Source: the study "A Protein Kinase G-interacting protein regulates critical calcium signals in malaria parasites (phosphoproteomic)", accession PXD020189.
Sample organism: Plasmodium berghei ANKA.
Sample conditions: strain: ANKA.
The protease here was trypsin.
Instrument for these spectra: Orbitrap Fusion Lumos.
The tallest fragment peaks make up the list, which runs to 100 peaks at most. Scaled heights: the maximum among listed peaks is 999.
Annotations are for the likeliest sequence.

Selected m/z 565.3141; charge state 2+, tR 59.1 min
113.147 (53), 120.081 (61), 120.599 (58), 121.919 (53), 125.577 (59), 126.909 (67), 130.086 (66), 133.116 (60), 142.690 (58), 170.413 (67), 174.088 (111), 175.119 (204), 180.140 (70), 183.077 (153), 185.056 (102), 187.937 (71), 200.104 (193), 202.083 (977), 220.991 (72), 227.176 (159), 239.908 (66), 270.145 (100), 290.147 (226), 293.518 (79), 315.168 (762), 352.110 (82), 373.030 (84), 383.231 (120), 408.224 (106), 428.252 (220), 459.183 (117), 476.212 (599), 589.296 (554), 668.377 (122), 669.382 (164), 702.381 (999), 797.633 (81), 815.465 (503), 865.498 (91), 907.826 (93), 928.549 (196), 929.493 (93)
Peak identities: y1 +R (175.119) | y2 +D (290.147) | y4 +GE (476.212) | y5 +L (589.296) | y6 +L (702.381) | y7 +L (815.465) | y8 +L (928.549) | b2 +SN (202.083) | b3 +L (315.168) | b4 +L (428.252) | y4-NH3 (459.183) | b2-NH3 (185.056) | a2 (174.088) | int(LL) (227.176)
Proposed peptide: SNLLLLGEDR (confident)
Molecular formula: C48H84N14O17 | Theoretical neutral mass: 1128.6139 Da | Precursor error: -0.2 ppm | Intensity explained: 70% | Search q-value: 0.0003 | From protein: HECT-type E3 ubiquitin transferase (PBANKA_0802300, A0A509AGE6) | Position in protein: 414-423 | Organism: Plasmodium berghei | Neutral mass: 1128.614 Da | Order not fixed by the main ion series: S1-N2, G7-E8